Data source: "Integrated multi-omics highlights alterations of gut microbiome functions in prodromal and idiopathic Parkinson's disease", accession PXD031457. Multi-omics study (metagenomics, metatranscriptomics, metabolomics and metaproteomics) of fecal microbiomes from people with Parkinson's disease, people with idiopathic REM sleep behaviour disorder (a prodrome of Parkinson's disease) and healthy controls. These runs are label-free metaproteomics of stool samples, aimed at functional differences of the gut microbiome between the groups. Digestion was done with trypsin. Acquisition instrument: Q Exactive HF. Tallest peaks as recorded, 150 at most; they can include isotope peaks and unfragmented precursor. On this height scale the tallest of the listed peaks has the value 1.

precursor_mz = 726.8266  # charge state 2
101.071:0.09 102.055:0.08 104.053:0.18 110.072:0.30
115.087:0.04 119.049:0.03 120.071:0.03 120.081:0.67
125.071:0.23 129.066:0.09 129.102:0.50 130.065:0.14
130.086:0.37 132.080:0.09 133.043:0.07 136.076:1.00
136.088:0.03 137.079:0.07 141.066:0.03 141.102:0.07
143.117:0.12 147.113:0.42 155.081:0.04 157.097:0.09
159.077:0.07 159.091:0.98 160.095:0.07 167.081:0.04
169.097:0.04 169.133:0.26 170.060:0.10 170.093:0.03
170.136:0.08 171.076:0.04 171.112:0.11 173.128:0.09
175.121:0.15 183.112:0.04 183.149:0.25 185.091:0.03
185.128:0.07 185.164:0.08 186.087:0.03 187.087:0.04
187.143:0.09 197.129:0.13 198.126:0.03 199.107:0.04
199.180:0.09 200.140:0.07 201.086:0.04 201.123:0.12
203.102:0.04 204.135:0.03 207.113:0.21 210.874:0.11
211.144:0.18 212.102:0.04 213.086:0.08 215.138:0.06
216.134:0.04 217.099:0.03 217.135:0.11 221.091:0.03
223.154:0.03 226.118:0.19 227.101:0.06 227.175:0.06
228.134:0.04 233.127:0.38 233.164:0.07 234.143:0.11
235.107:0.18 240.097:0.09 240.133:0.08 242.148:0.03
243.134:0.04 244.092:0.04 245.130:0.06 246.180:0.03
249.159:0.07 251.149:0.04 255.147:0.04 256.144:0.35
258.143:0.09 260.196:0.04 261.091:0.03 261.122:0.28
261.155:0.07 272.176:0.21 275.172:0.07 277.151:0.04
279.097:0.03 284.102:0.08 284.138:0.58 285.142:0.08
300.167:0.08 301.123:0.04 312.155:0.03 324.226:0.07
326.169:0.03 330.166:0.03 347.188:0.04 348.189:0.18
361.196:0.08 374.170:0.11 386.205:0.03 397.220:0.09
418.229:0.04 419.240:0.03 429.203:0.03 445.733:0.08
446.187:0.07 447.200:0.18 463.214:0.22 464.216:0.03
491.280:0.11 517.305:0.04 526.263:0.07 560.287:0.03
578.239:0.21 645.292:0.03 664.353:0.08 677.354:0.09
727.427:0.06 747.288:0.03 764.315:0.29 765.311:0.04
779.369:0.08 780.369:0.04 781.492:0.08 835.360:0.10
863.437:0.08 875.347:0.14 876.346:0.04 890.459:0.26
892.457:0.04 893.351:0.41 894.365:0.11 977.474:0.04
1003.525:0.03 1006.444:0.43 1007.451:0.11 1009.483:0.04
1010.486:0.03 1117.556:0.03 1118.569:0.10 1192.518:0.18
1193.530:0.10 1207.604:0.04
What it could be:
1) YPWIEWDDNSK | 0.99
PTMs: none
Chemical formula: C68H89N15O21
Share of listed intensity explained: 41%
Bonds covered: 10 of 10
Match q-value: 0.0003
Precursor neutral mass: 1451.639 Da
Residues the ladder does not order: none
Peak identities: 102.055 (imm. E) | 129.102 (y_1-H2O+) | 130.086 (y_1-NH3+) | 136.076 (imm. Y) | 137.079 (imm. Y isotope) | 147.113 (y_1+) | 159.091 (imm. W) | 160.095 (imm. W isotope) | 216.134 (y_2-H2O+) | 233.127 (a_2+) | 234.143 (y_2+) | 261.122 (b_2+) | 348.189 (y_3+) | 397.220 (internal PWI) | 446.187 (y_4-NH3+) | 447.200 (b_3+) | 463.214 (y_4+) | 464.216 (y_4+ isotope) | 526.263 (internal PWIE) | 560.287 (b_4+) | 578.239 (y_5+) | 645.292 (y_10++) | 747.288 (y_6-NH3+) | 764.315 (y_6+) | 875.347 (y_7-H2O+) | 876.346 (y_7-H2O+ isotope) | 893.351 (y_7+) | 1006.444 (y_8+) | 1007.451 (y_8+ isotope) | 1192.518 (y_9+) | 1193.530 (y_9+ isotope)
Further peaks fit a co-eluting peptide: FSTDLPEFVAAEK [z=2] - 235.107 (b_2+) | 347.188 (y_3+) | 418.229 (y_4+) | 890.459 (y_8+) | 1118.569 (y_10+)